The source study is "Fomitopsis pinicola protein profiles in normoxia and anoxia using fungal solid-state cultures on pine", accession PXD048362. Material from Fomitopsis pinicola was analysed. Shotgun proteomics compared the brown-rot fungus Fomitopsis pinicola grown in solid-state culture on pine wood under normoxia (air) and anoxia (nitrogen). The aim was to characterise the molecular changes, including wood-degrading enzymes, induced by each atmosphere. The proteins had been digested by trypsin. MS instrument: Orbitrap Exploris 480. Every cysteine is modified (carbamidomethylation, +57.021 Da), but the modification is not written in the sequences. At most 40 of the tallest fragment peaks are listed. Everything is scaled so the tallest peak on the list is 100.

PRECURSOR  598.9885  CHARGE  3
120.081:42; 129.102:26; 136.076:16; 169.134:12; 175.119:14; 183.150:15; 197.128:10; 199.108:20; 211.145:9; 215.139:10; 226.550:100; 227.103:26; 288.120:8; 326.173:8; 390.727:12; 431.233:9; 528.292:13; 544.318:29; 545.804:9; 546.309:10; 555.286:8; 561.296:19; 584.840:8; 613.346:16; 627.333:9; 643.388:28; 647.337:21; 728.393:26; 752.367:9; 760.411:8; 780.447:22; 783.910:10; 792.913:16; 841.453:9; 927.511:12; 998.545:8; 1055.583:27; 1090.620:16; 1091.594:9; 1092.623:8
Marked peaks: 175.12 = y1 +R; 431.23 = y3 +QQ; 544.32 = y4 +L; 643.39 = y5 +V; 780.45 = y6 +H; 390.73 = y6(2+); 927.51 = y7 +F; 998.55 = y8 +A; 1055.58 = y9 +G; 528.29 = y9(2+); 584.84 = y10(2+) +I; 613.35 = y11(2+) +G; 728.39 = y13(2+) +TE; 792.91 = y14(2+) +E; 561.30 = y15(3+) +P; 211.15 = b2 +LP; 783.91 = y14-18(2+); 183.15 = a2; 199.11 = int. PE-28; 227.10 = int. PE; 288.12 = int. TEG; 120.08 = immonium F
Best candidate: LPETEGIGAFHVLQQR
Confidence: 0.99
Elemental formula: C80H127N23O24 | Precursor error: +0.7 ppm | Backbone bonds with an ion: 13 of 15 | Measured neutral mass: 1793.944 Da